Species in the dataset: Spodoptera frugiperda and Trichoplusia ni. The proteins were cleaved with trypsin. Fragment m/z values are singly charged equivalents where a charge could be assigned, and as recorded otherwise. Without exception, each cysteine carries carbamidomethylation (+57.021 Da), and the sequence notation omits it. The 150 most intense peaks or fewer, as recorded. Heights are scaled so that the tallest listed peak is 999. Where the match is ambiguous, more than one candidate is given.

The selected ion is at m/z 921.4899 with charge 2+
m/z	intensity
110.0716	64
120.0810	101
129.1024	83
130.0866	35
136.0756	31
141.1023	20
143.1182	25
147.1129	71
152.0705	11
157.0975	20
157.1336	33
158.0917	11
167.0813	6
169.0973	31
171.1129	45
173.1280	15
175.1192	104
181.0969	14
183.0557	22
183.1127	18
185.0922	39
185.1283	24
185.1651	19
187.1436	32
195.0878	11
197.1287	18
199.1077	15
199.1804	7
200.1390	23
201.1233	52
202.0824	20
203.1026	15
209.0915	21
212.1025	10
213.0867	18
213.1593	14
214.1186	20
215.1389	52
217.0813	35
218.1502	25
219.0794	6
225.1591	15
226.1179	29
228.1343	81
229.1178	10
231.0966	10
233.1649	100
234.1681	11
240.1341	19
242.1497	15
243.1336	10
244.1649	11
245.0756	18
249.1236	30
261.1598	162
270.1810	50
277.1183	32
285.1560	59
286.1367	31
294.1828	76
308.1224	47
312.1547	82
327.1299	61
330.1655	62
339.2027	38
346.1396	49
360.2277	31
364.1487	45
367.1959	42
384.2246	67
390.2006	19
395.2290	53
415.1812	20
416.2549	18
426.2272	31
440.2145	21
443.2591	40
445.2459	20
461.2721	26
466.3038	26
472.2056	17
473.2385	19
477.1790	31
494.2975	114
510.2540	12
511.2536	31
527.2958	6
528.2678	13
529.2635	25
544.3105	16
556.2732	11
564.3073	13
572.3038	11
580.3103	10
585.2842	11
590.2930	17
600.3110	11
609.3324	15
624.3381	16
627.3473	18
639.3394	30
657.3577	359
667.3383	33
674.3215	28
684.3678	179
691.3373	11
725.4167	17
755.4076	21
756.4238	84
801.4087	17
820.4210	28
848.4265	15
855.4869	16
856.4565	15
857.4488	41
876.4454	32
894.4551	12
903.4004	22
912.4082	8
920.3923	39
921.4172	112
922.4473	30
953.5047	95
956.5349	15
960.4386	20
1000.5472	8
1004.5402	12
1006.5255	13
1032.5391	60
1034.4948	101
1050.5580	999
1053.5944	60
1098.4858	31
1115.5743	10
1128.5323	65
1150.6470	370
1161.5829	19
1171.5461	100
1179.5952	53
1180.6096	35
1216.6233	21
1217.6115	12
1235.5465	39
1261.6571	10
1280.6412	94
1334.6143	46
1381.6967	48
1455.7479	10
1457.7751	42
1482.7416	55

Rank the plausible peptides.
FLVTTTEPPTAPPSVER (confidence 99%)

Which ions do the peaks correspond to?
mz,ion
120.08,imm F
158.09,y1-NH3+
175.12,y1+
233.16,a2+
234.17,a2+ isotope
261.16,b2+
360.23,b3+
367.20,int. PPTA
461.27,b4+
473.24,y4-NH3+
510.25,int. PPSVE
544.31,b5-H2O+
667.34,y6-NH3+
684.37,y6+
755.41,y7+
856.46,y8+
953.50,y9+
1032.54,y10-H2O+
1050.56,y10+
1161.58,y11-H2O+
1179.60,y11+
1280.64,y12+
1381.70,y13+
1482.74,y14+